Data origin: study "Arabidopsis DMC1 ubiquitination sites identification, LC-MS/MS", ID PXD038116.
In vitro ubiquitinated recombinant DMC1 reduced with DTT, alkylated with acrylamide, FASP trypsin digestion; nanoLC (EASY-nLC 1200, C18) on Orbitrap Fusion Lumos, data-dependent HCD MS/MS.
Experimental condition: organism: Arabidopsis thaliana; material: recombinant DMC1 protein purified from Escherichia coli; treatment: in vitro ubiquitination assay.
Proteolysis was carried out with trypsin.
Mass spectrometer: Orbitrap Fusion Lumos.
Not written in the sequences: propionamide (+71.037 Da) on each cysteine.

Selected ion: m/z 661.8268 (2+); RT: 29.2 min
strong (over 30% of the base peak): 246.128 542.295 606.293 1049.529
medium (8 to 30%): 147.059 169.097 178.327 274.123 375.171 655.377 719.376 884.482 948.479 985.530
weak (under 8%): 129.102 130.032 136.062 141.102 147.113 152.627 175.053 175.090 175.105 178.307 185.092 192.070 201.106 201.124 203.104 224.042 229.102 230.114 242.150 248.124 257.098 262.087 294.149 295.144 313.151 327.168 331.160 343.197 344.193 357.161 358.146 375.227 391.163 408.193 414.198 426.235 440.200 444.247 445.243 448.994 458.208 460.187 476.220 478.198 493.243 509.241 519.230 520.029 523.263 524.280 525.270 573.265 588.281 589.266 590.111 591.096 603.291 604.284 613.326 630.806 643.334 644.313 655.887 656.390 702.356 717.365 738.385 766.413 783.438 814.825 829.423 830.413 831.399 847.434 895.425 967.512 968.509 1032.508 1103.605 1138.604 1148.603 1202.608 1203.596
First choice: CVTTQLPTNM[Oxidation]K, 0.99
Modifications: oxidation on M10 | Monoisotopic mass: 1321.6370 Da | Precursor error: +1.5 ppm | Bond coverage: 10 of 10 | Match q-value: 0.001 | Observed mass: 1321.639 Da | Peptide ends: one end was not made by the enzyme | Order not fixed by the main ion series: none
Annotated peaks:
* 246.128 = a2
* 606.293 = y5
* 542.295 = y5-CH4SO
* 1049.529 = y9
* 985.530 = y9-CH4SO
* 274.123 = b2
* 719.376 = y6
* 147.059 = a1
* 375.171 = b3
* 948.479 = y8
* 884.482 = y8-CH4SO
* 655.377 = y6-CH4SO
* 408.193 = y3
* 313.151 = internal PTN
* 458.208 = b4-H2O
* 847.434 = y7
* 589.266 = y5-NH3
* 830.413 = y7-NH3
* 294.149 = y2
* 588.281 = y5-H2O
* 444.247 = internal TTQL
* 331.160 = internal TTQ
* 460.187 = internal PTNM[Oxidation]
* 230.114 = internal TQ
* 525.270 = y9++
* 357.161 = b3-H2O
* 783.438 = y7-CH4SO
* 129.102 = y1-H2O
* 604.284 = b5
* 476.220 = b4
* 185.092 = internal TT-H2O
* 717.365 = b6
* 203.104 = internal TT
* 344.193 = y3-CH4SO
* 201.124 = internal VT
* 1148.603 = y10
* 702.356 = y6-NH3
* 509.241 = y4
* 391.163 = y3-NH3
* 343.197 = internal TQL
* 426.235 = internal LPTN
* 1032.508 = y9-NH3
* 147.113 = y1
* 829.423 = y7-H2O
* 242.150 = internal QL
* 445.243 = y4-CH4SO
* 262.087 = internal NM[Oxidation]